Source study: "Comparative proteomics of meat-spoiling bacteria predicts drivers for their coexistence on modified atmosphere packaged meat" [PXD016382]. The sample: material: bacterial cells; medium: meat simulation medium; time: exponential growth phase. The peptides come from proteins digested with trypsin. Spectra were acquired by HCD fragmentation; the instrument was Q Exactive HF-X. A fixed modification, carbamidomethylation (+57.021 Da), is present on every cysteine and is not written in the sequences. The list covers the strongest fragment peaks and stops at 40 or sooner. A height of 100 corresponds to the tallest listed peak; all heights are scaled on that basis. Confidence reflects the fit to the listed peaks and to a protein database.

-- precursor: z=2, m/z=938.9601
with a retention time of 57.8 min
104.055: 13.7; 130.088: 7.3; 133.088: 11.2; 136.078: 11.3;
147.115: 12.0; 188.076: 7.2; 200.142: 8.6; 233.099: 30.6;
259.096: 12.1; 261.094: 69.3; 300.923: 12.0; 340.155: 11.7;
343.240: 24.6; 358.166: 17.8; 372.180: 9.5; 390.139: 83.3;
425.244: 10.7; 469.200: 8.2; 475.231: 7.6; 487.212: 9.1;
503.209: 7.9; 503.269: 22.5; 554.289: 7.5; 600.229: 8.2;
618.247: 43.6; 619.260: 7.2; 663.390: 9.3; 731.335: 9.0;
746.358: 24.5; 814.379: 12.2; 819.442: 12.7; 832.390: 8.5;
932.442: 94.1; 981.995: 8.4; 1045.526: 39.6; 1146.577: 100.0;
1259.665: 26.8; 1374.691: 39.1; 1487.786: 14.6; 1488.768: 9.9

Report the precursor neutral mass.
1875.906 Da, obtained as 2 × (m/z − 1.00728).

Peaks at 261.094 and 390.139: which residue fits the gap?
The spacing comes out at 129.045. That corresponds to glutamate (E), residue mass 129.043.

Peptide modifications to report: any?
None.

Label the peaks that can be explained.
147.12 y1, 343.24 y3, 503.27 y4, 746.36 y6, 932.44 y7, 1045.53 y8, 1146.58 y9, 1259.67 y10, 1374.69 y11, 1487.79 y12, 261.09 b2, 390.14 b3, 618.25 b5, 731.34 b6, 832.39 b7, 130.09 y1-NH3, 814.38 b7-H2O, 233.10 a2, 259.10 EE internal, 340.16 ELD-H2O internal, 358.17 ELD internal, 372.18 EEL internal, 487.21 EELD internal, 104.06 imm(M)

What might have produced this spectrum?
MEELDITIWQDCPVK
Confidence in the match: 0.99

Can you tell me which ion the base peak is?
The signal at m/z 1146.577 corresponds to y9, namely the last 9 residues (TIWQDCPVK), charge 1+.